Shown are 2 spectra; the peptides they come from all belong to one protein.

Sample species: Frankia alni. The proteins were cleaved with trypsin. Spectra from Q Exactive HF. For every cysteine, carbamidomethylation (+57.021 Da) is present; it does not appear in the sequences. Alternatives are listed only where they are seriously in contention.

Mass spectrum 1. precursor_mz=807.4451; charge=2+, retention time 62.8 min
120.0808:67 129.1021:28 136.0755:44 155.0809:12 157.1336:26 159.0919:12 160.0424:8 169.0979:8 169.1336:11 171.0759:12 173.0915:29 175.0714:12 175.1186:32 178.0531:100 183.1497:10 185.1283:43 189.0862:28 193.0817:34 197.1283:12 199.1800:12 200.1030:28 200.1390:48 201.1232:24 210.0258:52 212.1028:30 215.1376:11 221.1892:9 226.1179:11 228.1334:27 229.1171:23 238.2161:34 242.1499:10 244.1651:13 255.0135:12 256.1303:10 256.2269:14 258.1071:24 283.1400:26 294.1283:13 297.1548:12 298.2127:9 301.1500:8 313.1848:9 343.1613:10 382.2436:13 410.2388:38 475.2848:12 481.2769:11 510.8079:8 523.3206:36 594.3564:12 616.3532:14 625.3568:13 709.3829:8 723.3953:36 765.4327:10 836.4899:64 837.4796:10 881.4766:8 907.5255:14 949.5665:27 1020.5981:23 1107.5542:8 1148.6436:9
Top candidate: IAGPALAELLAQTATSS (90%)
Fragment matches:
- y2 +SS, 193.0817
- y3 +T, 294.1283
- b2 +IA, 185.1283
- b3 +G, 242.1499
- b5 +PA, 410.2388
- b6 +L, 523.3206
- b7 +A, 594.3564
- b8 +E, 723.3953
- b9 +L, 836.4899
- b10 +L, 949.5665
- b11 +A, 1020.5981
- y2-H2O, 175.0714
- a2, 157.1336
- a5, 382.2436
- internal AGP, 226.1179
- internal AQT-H2O, 283.1400
- internal AGPA, 297.1548
- internal LLA, 298.2127
- internal AQT, 301.1500
- internal LAQ, 313.1848

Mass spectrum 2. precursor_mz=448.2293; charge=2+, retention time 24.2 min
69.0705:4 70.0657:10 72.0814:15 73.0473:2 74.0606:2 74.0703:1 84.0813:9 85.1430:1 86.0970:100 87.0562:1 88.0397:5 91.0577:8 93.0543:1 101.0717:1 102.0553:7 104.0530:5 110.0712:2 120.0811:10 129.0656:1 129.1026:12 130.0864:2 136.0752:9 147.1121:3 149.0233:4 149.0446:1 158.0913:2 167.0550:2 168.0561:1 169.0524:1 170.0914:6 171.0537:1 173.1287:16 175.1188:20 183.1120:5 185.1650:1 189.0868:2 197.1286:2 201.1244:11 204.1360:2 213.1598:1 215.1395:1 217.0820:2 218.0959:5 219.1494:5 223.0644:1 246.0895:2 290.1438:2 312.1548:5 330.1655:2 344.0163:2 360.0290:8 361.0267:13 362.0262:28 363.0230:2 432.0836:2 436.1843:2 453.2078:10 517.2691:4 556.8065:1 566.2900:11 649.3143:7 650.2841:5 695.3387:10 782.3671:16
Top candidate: ISEIYDR (99%)
Fragment matches:
- y1 +R, 175.1188
- y2 +D, 290.1438
- y3 +Y, 453.2078
- y4 +I, 566.2900
- y5 +E, 695.3387
- y6 +S, 782.3671
- b2 +IS, 201.1244
- b3 +E, 330.1655
- y1-NH3, 158.0913
- y3-NH3, 436.1843
- b2-H2O, 183.1120
- b3-H2O, 312.1548
- a2, 173.1287
- internal SE-CO, 189.0868
- internal SE, 217.0820
- Imm-L/I, 86.0970
- Imm-D, 88.0397
- Imm-E, 102.0553
- Imm-Y, 136.0752

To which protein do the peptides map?
Proteasome subunit alpha (prcA, Q0RLT6).

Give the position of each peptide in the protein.
ISEIYDR (54-60), IAGPALAELLAQTATSS (225-241).

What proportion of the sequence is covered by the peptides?
10% coverage, from 24 of 241 residues.